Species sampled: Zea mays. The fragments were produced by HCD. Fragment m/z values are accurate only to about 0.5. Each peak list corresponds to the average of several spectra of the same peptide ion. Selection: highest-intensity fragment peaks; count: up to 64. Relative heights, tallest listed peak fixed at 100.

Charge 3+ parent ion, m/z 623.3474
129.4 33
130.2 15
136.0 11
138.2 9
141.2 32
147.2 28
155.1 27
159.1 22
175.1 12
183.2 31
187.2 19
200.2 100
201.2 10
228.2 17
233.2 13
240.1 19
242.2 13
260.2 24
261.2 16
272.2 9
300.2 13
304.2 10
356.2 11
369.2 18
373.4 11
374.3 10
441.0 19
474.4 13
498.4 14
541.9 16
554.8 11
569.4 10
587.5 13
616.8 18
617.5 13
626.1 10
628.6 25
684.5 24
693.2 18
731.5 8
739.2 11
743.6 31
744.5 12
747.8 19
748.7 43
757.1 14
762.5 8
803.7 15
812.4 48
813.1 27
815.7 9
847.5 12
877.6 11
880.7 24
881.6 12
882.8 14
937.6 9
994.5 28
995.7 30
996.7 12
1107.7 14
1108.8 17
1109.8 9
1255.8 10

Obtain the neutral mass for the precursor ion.
1867.020 Da; that is (m/z − 1.00728) times 3.

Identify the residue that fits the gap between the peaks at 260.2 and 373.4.
Measured gap 113.2 versus residue mass 113.1: a match to leucine or isoleucine (L/I).

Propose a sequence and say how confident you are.
NLQQEFLDHGVLTLLK
Assignment confidence: 0.99
Other contenders: none found

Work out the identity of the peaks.
147.2 [y1+]; 260.2 [y2+]; 373.4 [y3+]; 474.4 [y4+]; 587.5 [y5+]; 743.6 [y7+]; 880.7 [y8+]; 441.0 [y8++]; 995.7 [y9+]; 498.4 [y9++]; 1108.8 [y10+]; 1255.8 [y11+]; 628.6 [y11++]; 693.2 [y12++]; 757.1 [y13++]; 877.6 [y15++]; 228.2 [b2+]; 356.2 [b3+]; 748.7 [b13++]; 242.2 [y2-H2O+]; 200.2 [a2+]; 617.5 [p-H2O+++]; 744.5 [y7+ M+1]; 881.6 [y8+ M+1]; 996.7 [y9+ M+1]; 1109.8 [y10+ M+1]